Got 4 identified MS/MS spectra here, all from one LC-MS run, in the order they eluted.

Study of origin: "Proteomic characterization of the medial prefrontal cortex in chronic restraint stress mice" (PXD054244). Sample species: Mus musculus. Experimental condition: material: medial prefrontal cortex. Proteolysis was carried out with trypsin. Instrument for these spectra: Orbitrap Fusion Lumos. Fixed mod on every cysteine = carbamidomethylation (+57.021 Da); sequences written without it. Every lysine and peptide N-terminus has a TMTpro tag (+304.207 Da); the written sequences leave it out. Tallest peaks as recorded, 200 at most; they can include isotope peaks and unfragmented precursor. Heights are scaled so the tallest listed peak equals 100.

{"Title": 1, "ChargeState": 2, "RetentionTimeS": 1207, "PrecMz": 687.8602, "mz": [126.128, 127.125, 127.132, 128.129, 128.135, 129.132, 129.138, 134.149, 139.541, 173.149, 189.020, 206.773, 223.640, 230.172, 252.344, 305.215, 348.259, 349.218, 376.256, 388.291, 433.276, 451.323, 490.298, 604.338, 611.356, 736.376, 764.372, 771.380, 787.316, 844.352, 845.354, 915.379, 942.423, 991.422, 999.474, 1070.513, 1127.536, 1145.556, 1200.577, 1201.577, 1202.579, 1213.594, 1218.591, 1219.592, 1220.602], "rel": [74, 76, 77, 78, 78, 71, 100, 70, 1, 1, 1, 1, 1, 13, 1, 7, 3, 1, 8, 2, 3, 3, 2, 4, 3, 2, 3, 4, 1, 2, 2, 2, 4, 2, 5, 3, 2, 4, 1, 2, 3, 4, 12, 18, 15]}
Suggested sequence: AGGNCCK
ID confidence: near certain, 99%
PTMs: only the fixed ones
Chemical formula: C43[13C]14H97N13[15N]4O17S2
Theoretical neutral mass: 1373.7041 Da
Species: Mus musculus
Neutral mass: 1373.706 Da
Order not fixed by the main ion series: none
Interpreted peaks:
ion	m/z
reporter	129.138
reporter	128.129
reporter	128.135
reporter	127.132
reporter	127.125
reporter	126.128
reporter	129.132
reporter	134.149
b1+	376.256
intact tag	305.215
y6+	999.474
y3+	771.380
b4+	604.338
y1+	451.323
a1+	348.259
b5+	764.372
b2+	433.276
y2+	611.356
a5+	736.376
b3+	490.298

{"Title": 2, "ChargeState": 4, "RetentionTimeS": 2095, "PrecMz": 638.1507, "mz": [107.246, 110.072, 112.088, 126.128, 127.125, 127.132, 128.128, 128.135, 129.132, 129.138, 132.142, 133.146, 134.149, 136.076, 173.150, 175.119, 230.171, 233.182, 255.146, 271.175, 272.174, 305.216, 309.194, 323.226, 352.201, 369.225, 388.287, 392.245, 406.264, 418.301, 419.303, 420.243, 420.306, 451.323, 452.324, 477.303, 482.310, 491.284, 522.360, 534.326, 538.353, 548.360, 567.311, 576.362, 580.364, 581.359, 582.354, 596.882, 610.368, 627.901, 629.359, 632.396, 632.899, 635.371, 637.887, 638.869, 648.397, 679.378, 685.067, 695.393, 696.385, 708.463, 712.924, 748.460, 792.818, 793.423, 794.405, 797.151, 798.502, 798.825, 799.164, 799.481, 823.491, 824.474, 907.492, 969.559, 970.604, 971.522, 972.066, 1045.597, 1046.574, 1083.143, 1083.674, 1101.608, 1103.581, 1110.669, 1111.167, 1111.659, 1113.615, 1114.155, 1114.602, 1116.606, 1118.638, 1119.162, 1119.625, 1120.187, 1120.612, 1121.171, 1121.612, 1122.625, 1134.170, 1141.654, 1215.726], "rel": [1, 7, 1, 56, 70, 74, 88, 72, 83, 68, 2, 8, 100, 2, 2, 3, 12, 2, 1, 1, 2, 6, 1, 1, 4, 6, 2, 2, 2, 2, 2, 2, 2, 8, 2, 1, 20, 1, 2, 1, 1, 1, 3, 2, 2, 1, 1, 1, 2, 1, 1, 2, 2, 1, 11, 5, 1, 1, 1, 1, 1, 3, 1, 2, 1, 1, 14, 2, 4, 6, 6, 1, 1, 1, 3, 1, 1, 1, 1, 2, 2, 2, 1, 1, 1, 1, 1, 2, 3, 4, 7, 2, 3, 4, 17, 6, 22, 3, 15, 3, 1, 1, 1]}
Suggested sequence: TQTLKDELKEK
ID confidence: very likely, 90%
PTMs: only the fixed ones
Chemical formula: C89[13C]28H201N19[15N]8O33
Theoretical neutral mass: 2548.5582 Da
Species: Mus musculus
Neutral mass: 2548.574 Da
Order not fixed by the main ion series: K5-D6, L8-K9
Interpreted peaks:
ion	m/z
reporter	134.149
reporter	128.128
reporter	129.132
reporter	127.132
reporter	128.135
reporter	127.125
reporter	129.138
reporter	126.128
reporter	133.146
y1+	451.323
intact tag	305.216
b1+	406.264
reporter	132.142
y1+ iso1	452.324
y2+	580.364
b4+	748.460
b7++	712.924
b6++	648.397
b2+	534.326
y5++	627.901
b3+	635.371

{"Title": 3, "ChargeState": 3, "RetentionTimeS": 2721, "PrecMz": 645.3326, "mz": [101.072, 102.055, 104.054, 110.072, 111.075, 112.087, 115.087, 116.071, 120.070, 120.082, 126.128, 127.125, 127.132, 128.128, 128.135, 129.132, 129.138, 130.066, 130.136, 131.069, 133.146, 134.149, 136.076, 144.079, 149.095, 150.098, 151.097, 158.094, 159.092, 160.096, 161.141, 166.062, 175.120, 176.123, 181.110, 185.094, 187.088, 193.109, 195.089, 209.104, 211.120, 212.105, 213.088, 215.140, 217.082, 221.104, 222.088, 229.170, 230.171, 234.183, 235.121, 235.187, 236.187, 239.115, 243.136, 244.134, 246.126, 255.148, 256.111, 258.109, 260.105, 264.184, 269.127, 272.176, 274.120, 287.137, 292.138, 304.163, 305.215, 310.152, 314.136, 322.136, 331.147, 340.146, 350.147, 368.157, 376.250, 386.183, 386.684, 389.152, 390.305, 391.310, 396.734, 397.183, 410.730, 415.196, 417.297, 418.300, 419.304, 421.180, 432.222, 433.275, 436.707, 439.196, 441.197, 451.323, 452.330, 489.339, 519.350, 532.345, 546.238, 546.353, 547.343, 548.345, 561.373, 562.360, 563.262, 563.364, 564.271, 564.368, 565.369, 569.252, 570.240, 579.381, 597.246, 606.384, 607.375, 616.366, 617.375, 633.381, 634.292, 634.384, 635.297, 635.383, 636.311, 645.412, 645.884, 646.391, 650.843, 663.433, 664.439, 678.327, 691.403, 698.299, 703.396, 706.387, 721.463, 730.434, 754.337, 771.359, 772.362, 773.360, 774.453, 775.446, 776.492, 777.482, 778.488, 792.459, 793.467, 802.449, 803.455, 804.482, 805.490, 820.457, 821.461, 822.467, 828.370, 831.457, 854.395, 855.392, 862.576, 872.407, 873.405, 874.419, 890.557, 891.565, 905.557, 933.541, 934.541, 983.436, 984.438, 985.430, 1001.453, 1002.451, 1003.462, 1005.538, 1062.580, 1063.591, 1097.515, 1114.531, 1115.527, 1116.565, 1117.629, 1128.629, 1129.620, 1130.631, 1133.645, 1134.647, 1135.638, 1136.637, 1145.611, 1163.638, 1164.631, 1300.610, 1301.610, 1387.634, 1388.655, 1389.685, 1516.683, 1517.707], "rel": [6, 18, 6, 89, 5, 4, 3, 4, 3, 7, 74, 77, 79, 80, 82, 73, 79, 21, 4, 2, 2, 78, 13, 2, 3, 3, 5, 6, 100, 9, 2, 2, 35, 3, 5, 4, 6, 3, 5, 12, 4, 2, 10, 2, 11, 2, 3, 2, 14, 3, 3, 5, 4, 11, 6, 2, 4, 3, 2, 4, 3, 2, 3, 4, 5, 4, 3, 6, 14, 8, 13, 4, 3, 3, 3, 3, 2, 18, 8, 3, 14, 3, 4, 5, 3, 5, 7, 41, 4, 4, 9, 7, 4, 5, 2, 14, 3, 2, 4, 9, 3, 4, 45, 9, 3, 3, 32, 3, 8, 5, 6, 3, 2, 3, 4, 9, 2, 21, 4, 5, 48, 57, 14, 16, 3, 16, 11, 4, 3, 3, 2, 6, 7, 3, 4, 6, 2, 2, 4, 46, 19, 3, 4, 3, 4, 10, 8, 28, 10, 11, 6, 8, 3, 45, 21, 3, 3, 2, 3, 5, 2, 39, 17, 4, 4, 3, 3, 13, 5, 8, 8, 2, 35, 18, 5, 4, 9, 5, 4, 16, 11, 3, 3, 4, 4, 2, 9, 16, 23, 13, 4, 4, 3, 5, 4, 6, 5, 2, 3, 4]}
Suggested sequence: IESWLETHAMQER
ID confidence: near certain, 99%
PTMs: only the fixed ones
Chemical formula: C78[13C]7H133N21[15N]2O26S
Theoretical neutral mass: 1932.9688 Da
Species: Mus musculus
Neutral mass: 1932.976 Da
Order not fixed by the main ion series: none
Interpreted peaks:
ion	m/z
immonium W	159.092
immonium H	110.072
reporter	128.135
reporter	128.128
reporter	129.138
reporter	127.132
reporter	134.149
reporter	127.125
reporter	126.128
reporter	129.132
b3+	634.384
y5+	634.292
y6+	771.359
b2+	547.343
b4+	820.457
b1+	418.300
y7+	872.407
y1+	175.120
y8+	1001.453
y4+	563.262
a4+	792.459
a7+	1135.638
b3-H2O+	616.366
b4+ iso1	821.461
y6+ iso1	772.362
y8+ iso1	1002.451
y6++	386.183
immonium E	102.055
y7+ iso1	873.405
y9+	1114.531
b3+ iso1	635.383
a1+	390.305
y5+ iso1	635.297
intact tag	305.215
a7+ iso1	1136.637
b5+	933.541
HA internal	209.104
b4-H2O+	802.449
ES internal	217.082
y9+ iso1	1115.527
TH internal	239.115
a4+ iso1	793.467
b6+	1062.580
immonium W iso1	160.096
b2+ iso1	548.345
a3+	606.384
y3+	432.222
y8-H2O+	983.436
THA internal	310.152
y6++ iso1	386.684
y8-H2O+ iso1	984.438
y4+ iso1	564.271
LE internal	243.136
y1-NH3+	158.094
b4-H2O+ iso1	803.455
immonium M	104.054
y2+	304.163
immonium Q	101.072
y11+	1387.634
y3-NH3+	415.196
b6+ iso1	1063.591
y7-NH3+	855.392
y10+	1300.610
b5+ iso1	934.541
HA-CO internal	181.110
y8+ iso2	1003.462
immonium H iso1	111.075
SW internal	274.120
ETHA internal	439.196
b3-H2O+ iso1	617.375
b1+ iso1	419.304
y6-NH3+	754.337
b7+	1163.638
TH-CO internal	211.120
y7++	436.707
SW-CO internal	246.126
y2-NH3+	287.137
immonium R-NH3	112.087
y10+ iso1	1301.610
reporter	130.136
a2+	519.350
QE internal	258.109
b7-H2O+	1145.611
y9-NH3+	1097.515
ETH internal	368.157
b7+ iso1	1164.631
b4+ iso2	822.467
y4-NH3+	546.238
y7-H2O+	854.395
y6+ iso2	773.360
MQE internal	389.152
b8++	650.843
y12+	1516.683
AMQ internal	331.147
MQ internal	260.105
a1+ iso1	391.310
y1+ iso1	176.123
HAM internal	340.146
ETH-H2O internal	350.147
TH-H2O internal	221.104
LE-CO internal	215.140
SW-H2O internal	256.111
reporter	133.146

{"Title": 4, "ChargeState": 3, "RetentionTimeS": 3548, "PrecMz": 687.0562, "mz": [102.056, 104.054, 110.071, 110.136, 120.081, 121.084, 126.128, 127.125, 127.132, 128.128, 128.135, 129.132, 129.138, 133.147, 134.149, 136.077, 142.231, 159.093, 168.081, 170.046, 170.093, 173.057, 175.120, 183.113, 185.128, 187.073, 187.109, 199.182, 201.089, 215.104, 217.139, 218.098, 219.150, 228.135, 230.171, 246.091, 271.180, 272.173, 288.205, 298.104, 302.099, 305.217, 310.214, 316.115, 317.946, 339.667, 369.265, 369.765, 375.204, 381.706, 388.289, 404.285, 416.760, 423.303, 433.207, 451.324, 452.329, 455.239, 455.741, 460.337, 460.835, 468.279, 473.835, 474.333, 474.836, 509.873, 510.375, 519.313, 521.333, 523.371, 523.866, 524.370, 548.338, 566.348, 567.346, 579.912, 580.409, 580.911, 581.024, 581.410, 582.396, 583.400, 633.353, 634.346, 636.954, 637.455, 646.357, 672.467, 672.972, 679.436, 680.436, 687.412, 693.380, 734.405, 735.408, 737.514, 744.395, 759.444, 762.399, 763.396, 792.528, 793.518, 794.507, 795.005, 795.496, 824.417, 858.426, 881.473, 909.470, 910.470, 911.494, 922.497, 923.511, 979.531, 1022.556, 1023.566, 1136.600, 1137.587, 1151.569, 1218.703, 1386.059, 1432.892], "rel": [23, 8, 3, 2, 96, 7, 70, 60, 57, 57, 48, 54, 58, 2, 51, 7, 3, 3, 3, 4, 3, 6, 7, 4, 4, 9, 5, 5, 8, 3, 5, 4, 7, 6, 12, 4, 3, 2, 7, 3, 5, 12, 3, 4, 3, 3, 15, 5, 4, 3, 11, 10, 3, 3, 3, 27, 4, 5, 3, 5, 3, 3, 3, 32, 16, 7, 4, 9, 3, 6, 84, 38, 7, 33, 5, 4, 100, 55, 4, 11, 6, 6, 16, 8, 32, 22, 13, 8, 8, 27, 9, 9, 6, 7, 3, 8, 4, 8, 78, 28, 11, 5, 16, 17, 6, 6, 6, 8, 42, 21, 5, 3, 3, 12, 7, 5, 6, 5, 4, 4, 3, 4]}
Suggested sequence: VDNEFLNMLLDK
ID confidence: near certain, 99%
PTMs: only the fixed ones
Chemical formula: C80[13C]14H153N17[15N]4O27S
Theoretical neutral mass: 2058.1317 Da
Species: Mus musculus
Neutral mass: 2058.147 Da
Order not fixed by the main ion series: none
Interpreted peaks:
ion	m/z
immonium F	120.081
b4+	762.399
reporter	126.128
reporter	127.125
reporter	129.138
reporter	127.132
reporter	128.128
reporter	129.132
reporter	134.149
reporter	128.135
b5+	909.470
y2+	566.348
b4+ iso1	763.396
y1+	451.324
y3+	679.436
immonium E	102.056
b5+ iso1	910.470
b3+	633.353
intact tag	305.217
y4+	792.528
b1+	404.285
y3+ iso1	680.436
b2+	519.313
a5+	881.473
immonium M	104.054
y2-H2O+	548.338
a4+	734.405
immonium F iso1	121.084
b6+	1022.556
b7+	1136.600
y2+ iso1	567.346
b6+ iso1	1023.566
FLN internal	375.204
b4-H2O+	744.395
y1+ iso1	452.329
a4+ iso1	735.408
reporter	133.147